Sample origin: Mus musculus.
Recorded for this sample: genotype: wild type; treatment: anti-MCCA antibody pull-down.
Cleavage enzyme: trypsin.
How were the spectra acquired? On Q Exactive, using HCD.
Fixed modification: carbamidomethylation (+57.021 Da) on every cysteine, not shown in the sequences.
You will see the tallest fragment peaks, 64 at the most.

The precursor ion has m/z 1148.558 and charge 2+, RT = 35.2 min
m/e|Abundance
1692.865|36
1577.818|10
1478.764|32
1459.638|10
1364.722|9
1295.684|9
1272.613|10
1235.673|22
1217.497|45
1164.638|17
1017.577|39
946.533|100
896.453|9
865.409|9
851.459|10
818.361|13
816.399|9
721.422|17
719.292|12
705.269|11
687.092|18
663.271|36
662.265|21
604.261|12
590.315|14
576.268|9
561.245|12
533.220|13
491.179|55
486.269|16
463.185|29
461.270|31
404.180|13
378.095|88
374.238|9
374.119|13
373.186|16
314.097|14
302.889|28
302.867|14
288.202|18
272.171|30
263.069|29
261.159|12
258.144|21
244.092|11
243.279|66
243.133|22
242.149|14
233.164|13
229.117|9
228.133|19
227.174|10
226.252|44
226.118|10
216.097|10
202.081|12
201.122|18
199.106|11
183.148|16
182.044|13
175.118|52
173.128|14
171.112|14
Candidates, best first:
#1 DM[Oxidation]DLIDVNEAFAPQFLSVQK (0.99)
Modified residues: oxidation on M2; Formula: C102H158N24O34S; Bond coverage: 14 of 19; Neutral mass: 2295.101 Da; Order not fixed by the main ion series: D1-M2, P13-Q14, F15-L16, V18-K20
Assignments: internal-LS-CO at 173.128; internal-LS at 201.122; internal-NE-CO at 216.097; internal-PQ at 226.118; internal-LI at 227.174; internal-VQ at 228.133; internal-DL at 229.117; internal-FL-CO at 233.164; internal-NE at 244.092; y2-NH3+ at 258.144; internal-FL at 261.159; b2+ at 263.069; b3-CH4SO+ at 314.097; internal-PQF at 373.186; y3+ at 374.238; b3+ at 378.095; y4+ at 461.270; a4+ at 463.185; internal-PQFL at 486.269; b4+ at 491.179; a5+ at 576.268; b5+ at 604.261; b6+ at 719.292; y6+ at 721.422; b7+ at 818.361; y8+ at 946.533; y9+ at 1017.577; y10+ at 1164.638; y11+ at 1235.673; y12+ at 1364.722; y13+ at 1478.764; y14+ at 1577.818; y15+ at 1692.865